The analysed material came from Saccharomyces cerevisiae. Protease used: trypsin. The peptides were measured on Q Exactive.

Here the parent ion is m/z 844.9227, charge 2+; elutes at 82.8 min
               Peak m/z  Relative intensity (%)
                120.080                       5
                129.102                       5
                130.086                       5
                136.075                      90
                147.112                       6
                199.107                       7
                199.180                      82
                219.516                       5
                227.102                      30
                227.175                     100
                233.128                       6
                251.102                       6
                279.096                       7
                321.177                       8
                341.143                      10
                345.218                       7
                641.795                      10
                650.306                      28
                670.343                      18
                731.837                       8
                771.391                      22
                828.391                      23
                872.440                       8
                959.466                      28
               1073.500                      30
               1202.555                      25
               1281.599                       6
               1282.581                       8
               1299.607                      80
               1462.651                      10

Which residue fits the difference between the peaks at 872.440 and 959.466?
Measured gap 87.026 versus residue mass 87.032: a match to serine (S).

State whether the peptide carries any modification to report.
Negative.

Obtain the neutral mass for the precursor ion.
1687.831 Da, where the mass equals 2 times (m/z − 1.00728).

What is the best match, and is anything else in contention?
* ILYPENSTTTTFSSK (confident)

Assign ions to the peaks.
227.175 = b2 | 136.075 = imm. Y | 199.180 = a2 | 1299.607 = y12 | 1073.500 = y10 | 227.102 = int. PE | 959.466 = y9 | 650.306 = y12++ | 1202.555 = y11 | 771.391 = y7 | 670.343 = y6 | 341.143 = int. PEN | 641.795 = y12-NH3++ | 1462.651 = y13 | 1282.581 = y12-NH3 | 731.837 = y13++ | 321.177 = y3 | 872.440 = y8 | 199.107 = int. PE-CO | 1281.599 = y12-H2O | 147.112 = y1 | 120.080 = imm. F | 129.102 = y1-H2O | 130.086 = y1-NH3